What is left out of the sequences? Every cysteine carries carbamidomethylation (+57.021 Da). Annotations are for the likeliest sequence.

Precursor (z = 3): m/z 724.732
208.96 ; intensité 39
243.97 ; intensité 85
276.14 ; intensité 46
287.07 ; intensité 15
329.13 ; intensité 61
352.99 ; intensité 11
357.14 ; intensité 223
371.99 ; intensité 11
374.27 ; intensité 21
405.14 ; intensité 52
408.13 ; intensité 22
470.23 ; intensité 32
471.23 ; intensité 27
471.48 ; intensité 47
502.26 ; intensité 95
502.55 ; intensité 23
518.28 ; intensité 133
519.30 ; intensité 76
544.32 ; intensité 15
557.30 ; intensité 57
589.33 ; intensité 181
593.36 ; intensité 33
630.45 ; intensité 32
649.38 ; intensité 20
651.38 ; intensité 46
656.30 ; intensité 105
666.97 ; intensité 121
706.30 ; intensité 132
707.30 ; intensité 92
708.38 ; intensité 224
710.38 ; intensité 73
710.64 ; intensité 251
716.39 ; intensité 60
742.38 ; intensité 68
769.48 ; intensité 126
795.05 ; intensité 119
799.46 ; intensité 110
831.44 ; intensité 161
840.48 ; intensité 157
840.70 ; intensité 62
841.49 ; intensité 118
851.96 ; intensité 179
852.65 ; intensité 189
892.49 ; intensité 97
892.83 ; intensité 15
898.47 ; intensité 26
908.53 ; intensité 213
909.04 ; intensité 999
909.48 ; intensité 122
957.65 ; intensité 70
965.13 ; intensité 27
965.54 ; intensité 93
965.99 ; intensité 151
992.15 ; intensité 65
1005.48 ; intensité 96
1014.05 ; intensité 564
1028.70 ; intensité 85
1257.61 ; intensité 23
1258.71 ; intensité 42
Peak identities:
502.26  y4
589.33  y5 +S
831.44  y7 +EL
666.97  y12²⁺
851.96  y16²⁺
908.53  y17²⁺ +L
965.54  y18²⁺ +I
243.97  b2 +[+43.0058]-AE
357.14  b3 +I
470.23  b4 +L
656.30  b6 +DA
769.48  b7 +I
840.48  b8 +A
1258.71  y11-NH3
329.13  a3
557.30  a5
First choice: [+43.0058]-AEILDAIAGMTVLELSELIK (good)
Mods: carbamylation on the N-terminus
Molecular formula: C96H166N22O32S
Bonds covered: 9 of 19
Source protein: Large ribosomal subunit protein bL12 (rplL, A0A1E7YXN8)
Species: Acidithiobacillus caldus

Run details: Source species: Acidithiobacillus caldus. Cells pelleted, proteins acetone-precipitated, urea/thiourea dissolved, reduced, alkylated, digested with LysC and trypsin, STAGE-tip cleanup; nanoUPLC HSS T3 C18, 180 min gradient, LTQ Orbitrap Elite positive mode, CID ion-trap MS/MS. Digestion: trypsin. Note that the instrument was LTQ Orbitrap Elite. Fragments were measured at unit resolution, so match them within 0.5 m/z.